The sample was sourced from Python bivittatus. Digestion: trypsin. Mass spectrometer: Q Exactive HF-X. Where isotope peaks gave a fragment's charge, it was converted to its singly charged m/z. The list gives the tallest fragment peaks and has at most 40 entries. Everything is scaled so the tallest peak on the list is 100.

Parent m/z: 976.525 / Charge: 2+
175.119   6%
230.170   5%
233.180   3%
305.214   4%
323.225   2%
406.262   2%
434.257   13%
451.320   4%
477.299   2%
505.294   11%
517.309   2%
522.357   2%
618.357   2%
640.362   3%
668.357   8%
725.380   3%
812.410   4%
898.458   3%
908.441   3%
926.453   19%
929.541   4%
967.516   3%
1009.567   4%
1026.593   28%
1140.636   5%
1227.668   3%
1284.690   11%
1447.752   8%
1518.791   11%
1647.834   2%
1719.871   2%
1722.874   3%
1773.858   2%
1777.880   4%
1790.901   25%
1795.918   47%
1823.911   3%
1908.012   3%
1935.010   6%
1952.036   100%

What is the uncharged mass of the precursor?
1951.035 Da. Working: subtract the proton mass 1.00728 from the m/z, then multiply by 2.

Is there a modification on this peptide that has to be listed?
Yes. Present: a TMTpro tag on the N-terminus.

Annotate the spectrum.
precursor (1952.036), y10 (1026.593), b6 (926.453), b1 (434.257), y15 (1518.791), y13 (1284.690), b2 (505.294), b3 (668.357), y14 (1447.752), y1 (175.119), y11 (1140.636), y9 (929.541), b5 (812.410), y10-NH3 (1009.567), cleaved tag (305.214), y12 (1227.668), b4 (725.380), b6-H2O (908.441), a3 (640.362), a6 (898.458), precursor-H2O++ (967.516), a1 (406.262), y5 (517.309), a2 (477.299), y6 (618.357)

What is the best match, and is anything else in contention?
* [TMTpro]-EAYGSNPPTLTSAALR: 0.99

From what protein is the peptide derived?
Aflatoxin B1 aldehyde reductase member 4 (AKR7L, A0A9F5IVE6), residues 265 to 280.